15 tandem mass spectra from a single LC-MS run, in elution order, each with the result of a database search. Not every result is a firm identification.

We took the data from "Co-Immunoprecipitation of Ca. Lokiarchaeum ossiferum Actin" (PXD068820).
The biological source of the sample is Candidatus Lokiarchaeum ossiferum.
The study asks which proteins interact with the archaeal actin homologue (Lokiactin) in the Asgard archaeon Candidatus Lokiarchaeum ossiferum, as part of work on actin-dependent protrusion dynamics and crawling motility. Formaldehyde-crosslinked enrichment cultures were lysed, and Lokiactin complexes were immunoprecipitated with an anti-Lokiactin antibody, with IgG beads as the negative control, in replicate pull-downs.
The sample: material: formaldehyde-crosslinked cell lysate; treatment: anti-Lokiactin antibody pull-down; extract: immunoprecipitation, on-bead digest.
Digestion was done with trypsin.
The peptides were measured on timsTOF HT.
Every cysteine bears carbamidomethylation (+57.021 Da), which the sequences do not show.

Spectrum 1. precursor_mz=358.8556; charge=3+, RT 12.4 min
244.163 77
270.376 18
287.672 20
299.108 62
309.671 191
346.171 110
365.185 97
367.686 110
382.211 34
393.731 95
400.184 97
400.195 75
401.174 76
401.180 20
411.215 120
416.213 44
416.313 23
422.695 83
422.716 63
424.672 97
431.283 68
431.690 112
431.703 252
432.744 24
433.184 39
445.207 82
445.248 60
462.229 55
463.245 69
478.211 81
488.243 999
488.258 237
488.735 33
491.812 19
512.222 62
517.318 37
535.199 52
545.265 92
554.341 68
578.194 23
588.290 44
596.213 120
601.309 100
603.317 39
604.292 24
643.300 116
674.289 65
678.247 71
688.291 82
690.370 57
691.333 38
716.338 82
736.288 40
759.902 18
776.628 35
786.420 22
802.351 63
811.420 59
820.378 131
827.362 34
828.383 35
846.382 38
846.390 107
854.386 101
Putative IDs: no peptide assigned

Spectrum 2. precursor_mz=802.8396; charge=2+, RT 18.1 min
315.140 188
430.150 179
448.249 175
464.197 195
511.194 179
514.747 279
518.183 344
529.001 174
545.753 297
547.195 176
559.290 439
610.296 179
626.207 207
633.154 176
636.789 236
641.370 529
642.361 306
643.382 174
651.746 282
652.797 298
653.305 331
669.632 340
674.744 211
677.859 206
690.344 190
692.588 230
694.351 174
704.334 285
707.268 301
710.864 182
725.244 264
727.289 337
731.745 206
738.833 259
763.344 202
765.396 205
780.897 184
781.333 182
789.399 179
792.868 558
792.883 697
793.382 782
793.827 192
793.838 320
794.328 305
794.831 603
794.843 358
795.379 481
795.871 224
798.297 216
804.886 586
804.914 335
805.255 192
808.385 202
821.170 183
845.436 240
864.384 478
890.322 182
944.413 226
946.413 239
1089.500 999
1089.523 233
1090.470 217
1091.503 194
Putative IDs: no reliable match

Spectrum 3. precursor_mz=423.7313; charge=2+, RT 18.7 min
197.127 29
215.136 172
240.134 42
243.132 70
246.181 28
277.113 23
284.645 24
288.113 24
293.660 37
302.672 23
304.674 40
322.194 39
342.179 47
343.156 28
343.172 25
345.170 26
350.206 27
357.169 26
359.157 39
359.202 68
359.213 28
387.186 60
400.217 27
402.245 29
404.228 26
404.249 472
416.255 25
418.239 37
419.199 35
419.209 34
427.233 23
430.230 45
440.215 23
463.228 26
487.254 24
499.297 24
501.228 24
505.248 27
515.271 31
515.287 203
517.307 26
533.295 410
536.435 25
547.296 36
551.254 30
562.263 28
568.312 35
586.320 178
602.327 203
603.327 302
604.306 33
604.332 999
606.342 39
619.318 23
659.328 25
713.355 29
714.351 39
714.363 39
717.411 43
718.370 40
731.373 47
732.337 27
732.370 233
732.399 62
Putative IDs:
#1 ELAEGTVK - 70%
#2 something else - 30%
Peaks accounted for:
197.127 29 ?
215.136 172 a2
240.134 42 ?
243.132 70 b2
246.181 28 y2
277.113 23 ?
284.645 24 ?
288.113 24 ?
293.660 37 y6-H2O++
302.672 23 y6++
304.674 40 ?
322.194 39 ?
342.179 47 ?
343.156 28 ?
343.172 25 ?
345.170 26 ?
350.206 27 y7-H2O++
357.169 26 ?
359.157 39 internal AEGT
359.202 68 ?
359.213 28 y7++
387.186 60 internal EGTV
400.217 27 ?
402.245 29 ?
404.228 26 ?
404.249 472 y4
416.255 25 ?
418.239 37 ?
419.199 35 ?
419.209 34 ?
427.233 23 ?
430.230 45 ?
440.215 23 ?
463.228 26 ?
487.254 24 ?
499.297 24 ?
501.228 24 ?
505.248 27 ?
515.271 31 ?
515.287 203 y5-H2O
517.307 26 ?
533.295 410 y5
536.435 25 ?
547.296 36 ?
551.254 30 ?
562.263 28 ?
568.312 35 ?
586.320 178 y6-H2O
602.327 203 ?
603.327 302 ?
604.306 33 ?
604.332 999 y6
606.342 39 ?
619.318 23 ?
659.328 25 ?
713.355 29 ?
714.351 39 ?
714.363 39 ?
717.411 43 y7
718.370 40 ?
731.373 47 ?
732.337 27 ?
732.370 233 ?
732.399 62 ?

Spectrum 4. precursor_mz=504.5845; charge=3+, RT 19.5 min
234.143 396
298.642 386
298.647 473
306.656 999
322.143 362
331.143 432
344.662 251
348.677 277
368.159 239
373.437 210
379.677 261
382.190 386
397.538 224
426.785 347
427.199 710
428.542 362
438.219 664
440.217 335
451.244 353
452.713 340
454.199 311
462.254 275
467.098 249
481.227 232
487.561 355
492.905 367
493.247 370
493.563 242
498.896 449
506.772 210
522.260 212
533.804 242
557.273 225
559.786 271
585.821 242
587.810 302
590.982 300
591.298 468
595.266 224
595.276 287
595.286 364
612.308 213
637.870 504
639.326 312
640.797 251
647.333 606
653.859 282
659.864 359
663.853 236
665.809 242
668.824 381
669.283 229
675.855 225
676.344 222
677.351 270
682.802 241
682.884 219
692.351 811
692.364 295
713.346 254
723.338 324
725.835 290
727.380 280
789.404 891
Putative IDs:
#1 LTHENQPTELDSK - 90%
Molecular formula: C63H102N18O25 | Matched intensity: 19% | Stretches of unproven order: L1-N5, L10-D11, S12-K13
Peaks accounted for:
234.143 396 y2
298.642 386 ?
298.647 473 ?
306.656 999 ?
322.143 362 ?
331.143 432 ?
344.662 251 ?
348.677 277 ?
368.159 239 ?
373.437 210 ?
379.677 261 ?
382.190 386 ?
397.538 224 ?
426.785 347 ?
427.199 710 ?
428.542 362 ?
438.219 664 ?
440.217 335 ?
451.244 353 ?
452.713 340 b8-NH3++
454.199 311 ?
462.254 275 y4
467.098 249 ?
481.227 232 ?
487.561 355 ?
492.905 367 ?
493.247 370 ?
493.563 242 ?
498.896 449 ?
506.772 210 ?
522.260 212 ?
533.804 242 ?
557.273 225 ?
559.786 271 ?
585.821 242 ?
587.810 302 ?
590.982 300 ?
591.298 468 y5
595.266 224 ?
595.276 287 ?
595.286 364 b5
612.308 213 ?
637.870 504 ?
639.326 312 ?
640.797 251 y11-NH3++
647.333 606 ?
653.859 282 ?
659.864 359 ?
663.853 236 ?
665.809 242 ?
668.824 381 ?
669.283 229 ?
675.855 225 ?
676.344 222 ?
677.351 270 ?
682.802 241 ?
682.884 219 ?
692.351 811 y6
692.364 295 ?
713.346 254 ?
723.338 324 b6
725.835 290 ?
727.380 280 ?
789.404 891 y7

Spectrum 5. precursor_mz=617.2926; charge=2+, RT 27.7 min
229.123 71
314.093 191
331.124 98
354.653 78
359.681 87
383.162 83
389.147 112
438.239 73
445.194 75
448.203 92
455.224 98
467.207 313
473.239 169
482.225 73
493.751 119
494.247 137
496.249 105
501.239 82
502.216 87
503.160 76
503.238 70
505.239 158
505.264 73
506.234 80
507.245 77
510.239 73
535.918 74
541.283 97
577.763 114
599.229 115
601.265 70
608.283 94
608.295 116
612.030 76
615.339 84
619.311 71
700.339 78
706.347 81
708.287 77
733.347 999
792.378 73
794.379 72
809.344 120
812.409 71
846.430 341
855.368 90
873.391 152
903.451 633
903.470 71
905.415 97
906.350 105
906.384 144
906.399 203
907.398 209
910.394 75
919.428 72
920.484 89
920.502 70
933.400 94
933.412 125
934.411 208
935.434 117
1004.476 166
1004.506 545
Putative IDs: unidentified

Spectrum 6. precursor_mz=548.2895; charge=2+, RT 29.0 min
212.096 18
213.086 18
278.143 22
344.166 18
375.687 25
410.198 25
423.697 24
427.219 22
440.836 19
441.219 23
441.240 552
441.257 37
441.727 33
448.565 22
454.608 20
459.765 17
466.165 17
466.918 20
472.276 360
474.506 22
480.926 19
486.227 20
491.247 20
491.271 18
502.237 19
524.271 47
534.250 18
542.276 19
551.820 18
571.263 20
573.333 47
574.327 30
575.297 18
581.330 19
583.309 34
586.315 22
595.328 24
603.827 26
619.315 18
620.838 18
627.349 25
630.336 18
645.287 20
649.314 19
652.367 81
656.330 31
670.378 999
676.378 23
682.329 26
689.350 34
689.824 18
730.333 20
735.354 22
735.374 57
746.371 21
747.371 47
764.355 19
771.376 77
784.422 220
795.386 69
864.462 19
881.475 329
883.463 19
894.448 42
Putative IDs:
#1 DVPNPTPIDK - 95%
Molecular formula: C48H78N12O17 | Matched intensity: 65% | Stretches of unproven order: D1-V2, P5-T6, P7-K10
Peaks accounted for:
212.096 18 ?
213.086 18 ?
278.143 22 ?
344.166 18 ?
375.687 25 ?
410.198 25 ?
423.697 24 ?
427.219 22 internal TPID
440.836 19 ?
441.219 23 ?
441.240 552 y8++
441.257 37 ?
441.727 33 ?
448.565 22 ?
454.608 20 ?
459.765 17 ?
466.165 17 ?
466.918 20 ?
472.276 360 y4
474.506 22 ?
480.926 19 ?
486.227 20 ?
491.247 20 ?
491.271 18 ?
502.237 19 ?
524.271 47 internal PTPID
534.250 18 ?
542.276 19 ?
551.820 18 ?
571.263 20 ?
573.333 47 ?
574.327 30 ?
575.297 18 ?
581.330 19 ?
583.309 34 ?
586.315 22 ?
595.328 24 ?
603.827 26 ?
619.315 18 ?
620.838 18 ?
627.349 25 ?
630.336 18 ?
645.287 20 ?
649.314 19 ?
652.367 81 y6-H2O
656.330 31 ?
670.378 999 y6
676.378 23 ?
682.329 26 ?
689.350 34 ?
689.824 18 ?
730.333 20 ?
735.354 22 ?
735.374 57 ?
746.371 21 ?
747.371 47 ?
764.355 19 ?
771.376 77 ?
784.422 220 y7
795.386 69 ?
864.462 19 ?
881.475 329 y8
883.463 19 ?
894.448 42 ?

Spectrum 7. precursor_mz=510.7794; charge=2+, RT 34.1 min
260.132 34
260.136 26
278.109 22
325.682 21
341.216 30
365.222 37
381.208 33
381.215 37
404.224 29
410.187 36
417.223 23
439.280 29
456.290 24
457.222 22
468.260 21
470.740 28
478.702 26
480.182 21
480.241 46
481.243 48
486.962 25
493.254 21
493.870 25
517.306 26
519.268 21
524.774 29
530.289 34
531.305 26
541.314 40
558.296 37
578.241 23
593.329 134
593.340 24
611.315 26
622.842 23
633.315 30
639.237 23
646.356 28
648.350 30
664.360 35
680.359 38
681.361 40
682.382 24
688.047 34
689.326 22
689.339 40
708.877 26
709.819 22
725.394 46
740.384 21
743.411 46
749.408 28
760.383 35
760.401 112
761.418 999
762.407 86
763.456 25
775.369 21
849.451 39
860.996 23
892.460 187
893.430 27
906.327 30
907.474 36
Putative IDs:
#1 KMPALFEGK - 85%
#2 something else - 15%
Molecular formula: C47H77N11O12S | Matched intensity: 48% | Stretches of unproven order: F6-K9
Peaks accounted for:
260.132 34 ?
260.136 26 ?
278.109 22 ?
325.682 21 ?
341.216 30 ?
365.222 37 ?
381.208 33 ?
381.215 37 y7++
404.224 29 ?
410.187 36 ?
417.223 23 ?
439.280 29 ?
456.290 24 ?
457.222 22 ?
468.260 21 ?
470.740 28 ?
478.702 26 ?
480.182 21 ?
480.241 46 y4
481.243 48 ?
486.962 25 ?
493.254 21 ?
493.870 25 ?
517.306 26 ?
519.268 21 ?
524.774 29 ?
530.289 34 ?
531.305 26 ?
541.314 40 b5
558.296 37 ?
578.241 23 ?
593.329 134 y5
593.340 24 ?
611.315 26 ?
622.842 23 ?
633.315 30 ?
639.237 23 ?
646.356 28 y6-H2O
648.350 30 ?
664.360 35 y6
680.359 38 ?
681.361 40 ?
682.382 24 ?
688.047 34 ?
689.326 22 ?
689.339 40 ?
708.877 26 ?
709.819 22 ?
725.394 46 ?
740.384 21 ?
743.411 46 y7-H2O
749.408 28 ?
760.383 35 ?
760.401 112 ?
761.418 999 y7
762.407 86 ?
763.456 25 ?
775.369 21 ?
849.451 39 ?
860.996 23 ?
892.460 187 y8
893.430 27 ?
906.327 30 ?
907.474 36 ?

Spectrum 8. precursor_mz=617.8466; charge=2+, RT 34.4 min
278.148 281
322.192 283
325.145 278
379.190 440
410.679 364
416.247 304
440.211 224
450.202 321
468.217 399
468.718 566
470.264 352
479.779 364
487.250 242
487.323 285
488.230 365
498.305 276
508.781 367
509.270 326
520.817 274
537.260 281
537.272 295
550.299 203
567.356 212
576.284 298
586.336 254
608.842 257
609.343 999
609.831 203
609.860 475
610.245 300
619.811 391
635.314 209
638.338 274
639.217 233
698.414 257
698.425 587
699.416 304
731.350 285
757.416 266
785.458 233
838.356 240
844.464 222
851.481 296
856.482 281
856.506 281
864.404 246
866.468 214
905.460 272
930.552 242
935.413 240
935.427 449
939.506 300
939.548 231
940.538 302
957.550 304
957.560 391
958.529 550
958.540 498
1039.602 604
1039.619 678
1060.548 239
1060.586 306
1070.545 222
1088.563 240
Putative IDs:
#1 SIIRLDSATMK - 45%
#2 something else - 55%
Peaks accounted for:
278.148 281 y2
322.192 283 ?
325.145 278 ?
379.190 440 ?
410.679 364 ?
416.247 304 ?
440.211 224 ?
450.202 321 ?
468.217 399 ?
468.718 566 ?
470.264 352 b9-H2O++
479.779 364 ?
487.250 242 ?
487.323 285 ?
488.230 365 ?
498.305 276 ?
508.781 367 y9-H2O++
509.270 326 y9-NH3++
520.817 274 ?
537.260 281 ?
537.272 295 y5
550.299 203 ?
567.356 212 ?
576.284 298 ?
586.336 254 ?
608.842 257 p-H2O++
609.343 999 p-NH3++
609.831 203 ?
609.860 475 ?
610.245 300 ?
619.811 391 ?
635.314 209 ?
638.338 274 ?
639.217 233 ?
698.414 257 b6
698.425 587 ?
699.416 304 ?
731.350 285 ?
757.416 266 ?
785.458 233 b7
838.356 240 ?
844.464 222 ?
851.481 296 ?
856.482 281 b8
856.506 281 ?
864.404 246 ?
866.468 214 ?
905.460 272 ?
930.552 242 ?
935.413 240 ?
935.427 449 ?
939.506 300 b9-H2O
939.548 231 ?
940.538 302 ?
957.550 304 b9
957.560 391 ?
958.529 550 ?
958.540 498 ?
1039.602 604 ?
1039.619 678 ?
1060.548 239 ?
1060.586 306 ?
1070.545 222 b10-H2O
1088.563 240 b10

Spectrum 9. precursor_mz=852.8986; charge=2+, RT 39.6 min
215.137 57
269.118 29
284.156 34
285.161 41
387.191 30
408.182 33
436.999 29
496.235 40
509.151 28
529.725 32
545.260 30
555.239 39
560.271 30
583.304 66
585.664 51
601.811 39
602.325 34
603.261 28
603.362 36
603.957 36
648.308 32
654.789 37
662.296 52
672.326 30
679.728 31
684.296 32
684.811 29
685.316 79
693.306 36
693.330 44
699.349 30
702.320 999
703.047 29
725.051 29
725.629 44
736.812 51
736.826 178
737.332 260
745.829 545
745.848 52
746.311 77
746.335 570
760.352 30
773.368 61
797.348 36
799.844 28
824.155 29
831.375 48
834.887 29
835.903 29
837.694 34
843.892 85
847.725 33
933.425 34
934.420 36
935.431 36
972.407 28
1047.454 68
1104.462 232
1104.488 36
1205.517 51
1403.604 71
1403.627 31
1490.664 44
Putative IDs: none found

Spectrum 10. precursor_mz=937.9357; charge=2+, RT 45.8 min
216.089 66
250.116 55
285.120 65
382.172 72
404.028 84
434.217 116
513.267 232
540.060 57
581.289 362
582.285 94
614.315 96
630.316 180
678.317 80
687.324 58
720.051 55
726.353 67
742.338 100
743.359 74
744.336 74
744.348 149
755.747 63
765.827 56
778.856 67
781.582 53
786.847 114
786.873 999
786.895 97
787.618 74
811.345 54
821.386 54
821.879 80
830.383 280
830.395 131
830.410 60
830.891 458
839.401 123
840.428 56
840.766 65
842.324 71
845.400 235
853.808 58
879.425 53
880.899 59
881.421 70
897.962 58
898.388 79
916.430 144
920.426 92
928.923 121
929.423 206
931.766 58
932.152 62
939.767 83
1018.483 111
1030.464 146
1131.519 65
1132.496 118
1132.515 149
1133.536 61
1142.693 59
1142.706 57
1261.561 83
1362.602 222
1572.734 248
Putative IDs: unknown

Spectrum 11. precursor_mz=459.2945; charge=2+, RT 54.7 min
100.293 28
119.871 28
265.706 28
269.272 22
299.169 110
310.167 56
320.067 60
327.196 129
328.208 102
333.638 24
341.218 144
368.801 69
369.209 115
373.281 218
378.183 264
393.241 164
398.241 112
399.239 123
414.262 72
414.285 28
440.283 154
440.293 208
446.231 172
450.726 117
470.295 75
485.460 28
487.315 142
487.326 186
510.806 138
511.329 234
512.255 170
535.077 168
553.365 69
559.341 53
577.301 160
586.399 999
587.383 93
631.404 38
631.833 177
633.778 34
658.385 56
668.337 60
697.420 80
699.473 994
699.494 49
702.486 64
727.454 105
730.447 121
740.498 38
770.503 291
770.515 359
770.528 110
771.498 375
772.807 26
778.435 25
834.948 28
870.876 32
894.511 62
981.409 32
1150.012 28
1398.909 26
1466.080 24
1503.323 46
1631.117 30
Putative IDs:
#1 FAIVNLLK - 90%
Molecular formula: C45H76N10O10 | Matched intensity: 38% | Stretches of unproven order: L7-K8
Peaks accounted for:
100.293 28 ?
119.871 28 ?
265.706 28 ?
269.272 22 ?
299.169 110 ?
310.167 56 ?
320.067 60 ?
327.196 129 ?
328.208 102 ?
333.638 24 ?
341.218 144 internal NLL
368.801 69 ?
369.209 115 ?
373.281 218 y3
378.183 264 ?
393.241 164 ?
398.241 112 internal AIVN
399.239 123 ?
414.262 72 ?
414.285 28 ?
440.283 154 ?
440.293 208 ?
446.231 172 ?
450.726 117 ?
470.295 75 y4-NH3
485.460 28 ?
487.315 142 ?
487.326 186 y4
510.806 138 ?
511.329 234 ?
512.255 170 ?
535.077 168 ?
553.365 69 ?
559.341 53 ?
577.301 160 ?
586.399 999 y5
587.383 93 ?
631.404 38 ?
631.833 177 ?
633.778 34 ?
658.385 56 b6
668.337 60 ?
697.420 80 ?
699.473 994 y6
699.494 49 ?
702.486 64 ?
727.454 105 ?
730.447 121 ?
740.498 38 ?
770.503 291 ?
770.515 359 y7
770.528 110 ?
771.498 375 ?
772.807 26 ?
778.435 25 ?
834.948 28 ?
870.876 32 ?
894.511 62 ?
981.409 32 ?
1150.012 28 ?
1398.909 26 ?
1466.080 24 ?
1503.323 46 ?
1631.117 30 ?

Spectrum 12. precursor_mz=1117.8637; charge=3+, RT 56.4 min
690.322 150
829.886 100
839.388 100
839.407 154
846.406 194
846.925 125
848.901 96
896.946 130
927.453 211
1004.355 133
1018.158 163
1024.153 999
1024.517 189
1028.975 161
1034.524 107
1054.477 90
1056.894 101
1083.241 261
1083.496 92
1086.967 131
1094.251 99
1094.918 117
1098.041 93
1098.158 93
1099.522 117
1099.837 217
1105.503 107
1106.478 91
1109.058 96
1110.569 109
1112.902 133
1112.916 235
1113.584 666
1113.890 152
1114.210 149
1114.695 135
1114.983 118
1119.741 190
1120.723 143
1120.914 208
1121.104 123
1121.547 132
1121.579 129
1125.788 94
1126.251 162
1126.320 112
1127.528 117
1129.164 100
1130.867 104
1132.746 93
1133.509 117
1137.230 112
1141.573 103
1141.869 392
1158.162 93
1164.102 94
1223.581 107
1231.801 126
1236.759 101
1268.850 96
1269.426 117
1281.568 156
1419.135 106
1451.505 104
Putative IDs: no reliable match

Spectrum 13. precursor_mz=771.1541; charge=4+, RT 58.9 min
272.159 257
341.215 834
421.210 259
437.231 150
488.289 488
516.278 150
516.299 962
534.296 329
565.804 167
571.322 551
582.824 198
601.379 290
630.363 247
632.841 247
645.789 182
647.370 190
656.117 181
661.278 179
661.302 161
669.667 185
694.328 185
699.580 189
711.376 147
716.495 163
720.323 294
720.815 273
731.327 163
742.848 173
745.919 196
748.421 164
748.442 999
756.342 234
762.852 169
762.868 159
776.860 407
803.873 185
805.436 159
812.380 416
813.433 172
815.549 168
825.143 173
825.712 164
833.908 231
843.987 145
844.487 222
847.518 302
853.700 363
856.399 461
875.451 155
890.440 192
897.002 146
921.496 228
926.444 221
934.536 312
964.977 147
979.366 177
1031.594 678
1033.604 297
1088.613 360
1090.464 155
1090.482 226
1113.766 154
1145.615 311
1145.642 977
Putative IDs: no peptide assigned

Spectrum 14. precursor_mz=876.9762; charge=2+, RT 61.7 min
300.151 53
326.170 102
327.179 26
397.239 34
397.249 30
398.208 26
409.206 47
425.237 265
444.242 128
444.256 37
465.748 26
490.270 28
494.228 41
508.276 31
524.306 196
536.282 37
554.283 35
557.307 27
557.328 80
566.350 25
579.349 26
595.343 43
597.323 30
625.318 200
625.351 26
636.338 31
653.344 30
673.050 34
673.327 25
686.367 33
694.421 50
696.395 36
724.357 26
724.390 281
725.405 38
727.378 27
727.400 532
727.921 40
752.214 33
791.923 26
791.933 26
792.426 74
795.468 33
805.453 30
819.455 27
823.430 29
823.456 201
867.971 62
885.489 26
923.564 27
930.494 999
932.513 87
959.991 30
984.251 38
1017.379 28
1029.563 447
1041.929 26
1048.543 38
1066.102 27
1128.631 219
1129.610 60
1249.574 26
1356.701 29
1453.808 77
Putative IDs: unassigned

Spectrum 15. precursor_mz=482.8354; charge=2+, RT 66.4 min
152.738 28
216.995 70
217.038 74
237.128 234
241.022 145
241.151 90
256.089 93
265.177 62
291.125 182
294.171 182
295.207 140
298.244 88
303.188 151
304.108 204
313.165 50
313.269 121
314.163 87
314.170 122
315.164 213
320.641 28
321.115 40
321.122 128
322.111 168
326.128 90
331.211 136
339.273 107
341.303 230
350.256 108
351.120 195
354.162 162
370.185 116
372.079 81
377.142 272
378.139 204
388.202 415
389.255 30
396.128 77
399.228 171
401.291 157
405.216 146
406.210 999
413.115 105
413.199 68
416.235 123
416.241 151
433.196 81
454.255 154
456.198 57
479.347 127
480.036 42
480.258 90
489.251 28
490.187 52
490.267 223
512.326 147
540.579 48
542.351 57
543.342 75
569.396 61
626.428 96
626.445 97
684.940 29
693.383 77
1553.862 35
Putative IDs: unassigned